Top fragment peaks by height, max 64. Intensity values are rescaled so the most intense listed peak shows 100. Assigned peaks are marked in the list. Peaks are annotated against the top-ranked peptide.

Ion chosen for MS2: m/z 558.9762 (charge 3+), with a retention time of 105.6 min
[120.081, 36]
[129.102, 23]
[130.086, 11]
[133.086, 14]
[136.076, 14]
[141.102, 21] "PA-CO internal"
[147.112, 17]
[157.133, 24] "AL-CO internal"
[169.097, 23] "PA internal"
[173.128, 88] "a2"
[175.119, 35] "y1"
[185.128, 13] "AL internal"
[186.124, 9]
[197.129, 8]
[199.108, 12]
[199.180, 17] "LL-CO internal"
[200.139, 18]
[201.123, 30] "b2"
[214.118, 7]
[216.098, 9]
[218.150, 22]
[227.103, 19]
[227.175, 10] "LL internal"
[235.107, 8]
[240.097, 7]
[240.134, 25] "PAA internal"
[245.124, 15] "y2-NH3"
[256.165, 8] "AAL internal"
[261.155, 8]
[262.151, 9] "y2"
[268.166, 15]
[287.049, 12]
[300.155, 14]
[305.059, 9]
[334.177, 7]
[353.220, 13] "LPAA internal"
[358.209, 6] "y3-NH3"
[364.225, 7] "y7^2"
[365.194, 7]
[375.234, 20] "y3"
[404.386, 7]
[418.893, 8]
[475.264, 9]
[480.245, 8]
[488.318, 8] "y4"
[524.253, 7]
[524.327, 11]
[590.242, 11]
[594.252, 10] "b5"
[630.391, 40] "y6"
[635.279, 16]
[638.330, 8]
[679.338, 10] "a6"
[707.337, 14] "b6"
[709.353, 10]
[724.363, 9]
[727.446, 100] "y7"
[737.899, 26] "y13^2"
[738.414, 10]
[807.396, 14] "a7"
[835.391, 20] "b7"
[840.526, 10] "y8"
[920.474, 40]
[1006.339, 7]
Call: SLEQNIQLPAALLSR plus a sodium ion in place of a proton (+21.982 Da), site not determined - 90%
From protein: DNA replication licensing factor MCM7 (MCM7, P33993)
Residues: 500-514

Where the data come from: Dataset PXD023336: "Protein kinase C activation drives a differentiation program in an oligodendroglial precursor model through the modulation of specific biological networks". This one is from Homo sapiens. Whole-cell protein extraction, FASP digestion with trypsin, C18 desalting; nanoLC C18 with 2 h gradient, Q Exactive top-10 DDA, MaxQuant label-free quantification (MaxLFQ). Protease: trypsin. Which instrument and fragmentation? Q Exactive and HCD.